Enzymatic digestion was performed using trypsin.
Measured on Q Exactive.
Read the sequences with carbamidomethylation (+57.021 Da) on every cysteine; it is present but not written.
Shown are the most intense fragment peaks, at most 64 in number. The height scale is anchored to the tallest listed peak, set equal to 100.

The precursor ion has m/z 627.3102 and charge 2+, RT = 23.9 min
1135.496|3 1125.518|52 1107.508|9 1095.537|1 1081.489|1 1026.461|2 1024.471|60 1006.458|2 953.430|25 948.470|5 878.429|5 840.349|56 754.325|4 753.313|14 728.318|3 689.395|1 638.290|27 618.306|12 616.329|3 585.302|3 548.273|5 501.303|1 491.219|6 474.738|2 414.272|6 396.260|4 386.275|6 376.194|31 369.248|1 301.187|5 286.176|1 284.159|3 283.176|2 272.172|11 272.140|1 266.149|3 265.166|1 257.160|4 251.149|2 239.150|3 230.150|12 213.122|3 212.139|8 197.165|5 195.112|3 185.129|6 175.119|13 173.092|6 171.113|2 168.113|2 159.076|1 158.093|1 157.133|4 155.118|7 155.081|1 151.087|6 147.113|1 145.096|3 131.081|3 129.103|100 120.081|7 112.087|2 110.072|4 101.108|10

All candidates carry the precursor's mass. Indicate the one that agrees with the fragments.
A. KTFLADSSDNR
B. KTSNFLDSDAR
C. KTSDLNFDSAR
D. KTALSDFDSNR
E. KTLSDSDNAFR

D
Matched b and y ions stand at 5 for A, 4 for B, 4 for C, 15 for D and 4 for E.

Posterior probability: 0.99
Fragment matches: a1 (101.108), imm(R-NH3) (112.087), imm(F) (120.081), internal TA-CO (145.096), internal TA-H2O (155.081), internal AL-CO (157.133), y1-NH3 (158.093), internal TA (173.092), y1 (175.119), internal AL (185.129), b2-H2O (212.139), b2-NH3 (213.122), b2 (230.150), b3-H2O (283.176), b3-NH3 (284.159), internal TAL (286.176), b3 (301.187), y3 (376.194), a4 (386.275), b4-H2O (396.260), b4 (414.272), y4 (491.219), b5 (501.303), b6 (616.329), prec-H2O^2 (618.306), y5 (638.290), y6 (753.313), y7 (840.349), b8 (878.429), y8 (953.430), y9-H2O (1006.458), y9 (1024.471), y10-H2O (1107.508), y10 (1125.518)